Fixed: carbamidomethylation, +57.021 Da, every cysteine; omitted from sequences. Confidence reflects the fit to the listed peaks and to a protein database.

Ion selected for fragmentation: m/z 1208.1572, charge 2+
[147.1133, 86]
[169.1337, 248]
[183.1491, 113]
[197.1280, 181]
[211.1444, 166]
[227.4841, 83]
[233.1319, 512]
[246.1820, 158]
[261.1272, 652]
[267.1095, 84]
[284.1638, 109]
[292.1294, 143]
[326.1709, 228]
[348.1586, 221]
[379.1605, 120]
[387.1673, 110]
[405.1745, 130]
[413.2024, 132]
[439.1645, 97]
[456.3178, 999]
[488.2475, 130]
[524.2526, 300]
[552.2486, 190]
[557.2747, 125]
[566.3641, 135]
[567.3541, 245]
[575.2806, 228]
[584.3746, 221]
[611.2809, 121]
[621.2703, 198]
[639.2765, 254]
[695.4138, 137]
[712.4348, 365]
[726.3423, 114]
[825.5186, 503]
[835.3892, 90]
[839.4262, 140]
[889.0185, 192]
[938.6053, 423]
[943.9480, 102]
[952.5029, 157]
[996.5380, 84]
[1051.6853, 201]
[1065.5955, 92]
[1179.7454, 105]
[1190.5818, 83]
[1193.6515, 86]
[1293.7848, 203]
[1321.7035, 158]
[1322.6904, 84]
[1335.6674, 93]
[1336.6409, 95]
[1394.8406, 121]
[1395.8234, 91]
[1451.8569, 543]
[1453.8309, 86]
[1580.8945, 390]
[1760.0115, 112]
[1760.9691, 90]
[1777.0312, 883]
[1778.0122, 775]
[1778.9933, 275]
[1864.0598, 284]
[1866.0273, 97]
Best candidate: M[Oxidation]LSGFSPVEGTNQLLLQQPLVK (0.99)
Modified residues: oxidation on M1
Elemental formula: C108H179N27O33S
Precursor mass error: +4.9 ppm
Intensity explained: 74%
Bond coverage: 18 of 21
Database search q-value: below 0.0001
From protein: Alpha-2-macroglobulin like 1 (A2ML1, F1MB32)
Location: 1375-1396
Organism: Bos taurus
Neutral mass: 2414.300 Da
Fragment ions: y1 at 147.1133, int PL-CO at 183.1491, b2-CH4SO at 197.1280, int PL at 211.1444, a2 at 233.1319, y2 at 246.1820, b2 at 261.1272, int SGF at 292.1294, int PVE at 326.1709, b3 at 348.1586, int SGFS at 379.1605, b4-H2O at 387.1673, b4 at 405.1745, int SPVE at 413.2024, y4 at 456.3178, b5-CH4SO at 488.2475, a5 at 524.2526, b5 at 552.2486, y5-NH3 at 567.3541, b6-CH4SO at 575.2806, y5 at 584.3746, a6 at 611.2809, b6-H2O at 621.2703, b6 at 639.2765, y6-NH3 at 695.4138, y6 at 712.4348, y7 at 825.5186, b8 at 835.3892, y16^2+ at 889.0185, y8 at 938.6053, y9 at 1051.6853, y10 at 1179.7454, y11 at 1293.7848, y12 at 1394.8406, y13 at 1451.8569, y14 at 1580.8945, y16-NH3 at 1760.0115, y16 at 1777.0312, y17 at 1864.0598

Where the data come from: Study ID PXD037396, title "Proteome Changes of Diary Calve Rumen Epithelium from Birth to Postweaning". The sample comes from Bos taurus. Sample details: strain: Holstein; material: rumen epithelium. Cleavage enzyme: trypsin. Spectra were acquired by HCD fragmentation; the instrument was Q Exactive HF.